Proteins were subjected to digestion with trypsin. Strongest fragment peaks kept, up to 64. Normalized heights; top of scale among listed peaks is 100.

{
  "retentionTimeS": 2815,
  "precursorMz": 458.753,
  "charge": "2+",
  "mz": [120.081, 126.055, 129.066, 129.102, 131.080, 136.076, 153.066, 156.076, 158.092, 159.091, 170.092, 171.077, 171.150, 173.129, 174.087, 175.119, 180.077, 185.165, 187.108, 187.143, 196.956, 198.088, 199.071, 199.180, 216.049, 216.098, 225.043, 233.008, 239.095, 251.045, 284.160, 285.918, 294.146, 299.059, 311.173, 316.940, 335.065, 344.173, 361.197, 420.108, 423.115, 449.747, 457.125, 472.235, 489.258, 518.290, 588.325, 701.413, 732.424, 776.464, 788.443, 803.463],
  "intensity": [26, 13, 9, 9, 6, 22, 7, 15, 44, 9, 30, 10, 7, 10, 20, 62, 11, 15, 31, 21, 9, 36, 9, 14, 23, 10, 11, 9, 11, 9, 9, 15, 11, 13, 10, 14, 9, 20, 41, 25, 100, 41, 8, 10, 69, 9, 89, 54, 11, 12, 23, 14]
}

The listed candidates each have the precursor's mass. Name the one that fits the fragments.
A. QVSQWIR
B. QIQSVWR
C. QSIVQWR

C
Matched b and y fragment ions: 2 for A, 3 for B and 7 for C.

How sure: high
Annotation:
| m/z | ion |
|---|---|
| 158.092 | y1-NH3 |
| 159.091 | imm. W |
| 175.119 | y1 |
| 198.088 | b2-H2O |
| 199.071 | b2-NH3 |
| 216.098 | b2 |
| 311.173 | b3-H2O |
| 344.173 | y2-NH3 |
| 361.197 | y2 |
| 449.747 | precursor-H2O++ |
| 472.235 | y3-NH3 |
| 489.258 | y3 |
| 588.325 | y4 |
| 701.413 | y5 |
| 788.443 | y6 |